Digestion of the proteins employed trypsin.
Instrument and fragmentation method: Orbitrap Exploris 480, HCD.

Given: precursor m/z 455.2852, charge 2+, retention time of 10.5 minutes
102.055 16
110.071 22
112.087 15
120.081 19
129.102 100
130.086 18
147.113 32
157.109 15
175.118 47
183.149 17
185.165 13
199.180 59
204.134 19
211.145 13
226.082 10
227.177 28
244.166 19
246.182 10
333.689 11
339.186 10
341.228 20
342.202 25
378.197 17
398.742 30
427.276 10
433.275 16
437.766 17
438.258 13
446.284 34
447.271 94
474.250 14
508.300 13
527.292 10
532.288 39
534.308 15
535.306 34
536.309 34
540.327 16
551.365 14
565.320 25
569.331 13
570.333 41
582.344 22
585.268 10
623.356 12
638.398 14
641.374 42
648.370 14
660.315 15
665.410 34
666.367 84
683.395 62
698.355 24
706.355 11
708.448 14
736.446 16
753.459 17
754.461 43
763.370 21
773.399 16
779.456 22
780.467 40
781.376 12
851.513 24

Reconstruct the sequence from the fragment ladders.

The precursor at m/z 455.2852, charge 2+, has a neutral mass of 908.556 Da.

y series, reading in from the C-terminus, initial value water plus a proton (19.018):
y1 175.118: +156.100 = R
y 582.344: +407.226 = an unread stretch
y 683.395: +101.051 = T
Subtracting the last y ion from MH+: 226.17 = perhaps L/I + L/I

b ladder, starting at 1.007 for a proton, read from the N-terminus:
b2 227.177: +226.170 = perhaps L/I + L/I
b 638.398: +411.221 = an unread stretch
MH+ less water exceeds the last b ion by 253.15, corresponding to a mass that would fit P + R

The complement of y 582.344 lies 310.17 from b 638.398: an unread stretch
The complement of y 175.118 lies 97.05 from b 638.398: P

Sequence with mass gaps: [gap 226.170]T[gap 310.17]PR.

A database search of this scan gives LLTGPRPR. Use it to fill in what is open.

226.170 Da is LL, whose residues add up to 226.168.
310.17 Da is GPR, whose residues add up to 310.175.
Whole peptide: calculated 908.556 Da, measured 908.556.

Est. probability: 0.99
Ions assigned: 175.12 is y1; 582.34 is y5; 683.40 is y6; 342.20 is y6^2; 398.74 is y7^2; 227.18 is b2; 638.40 is b6; 157.11 is y1-18; 508.30 is y4-17; 565.32 is y5-17; 666.37 is y6-17; 333.69 is y6-17^2; 779.46 is y7-17; 199.18 is a2; 446.28 is p-18^2; 112.09 is immonium R-17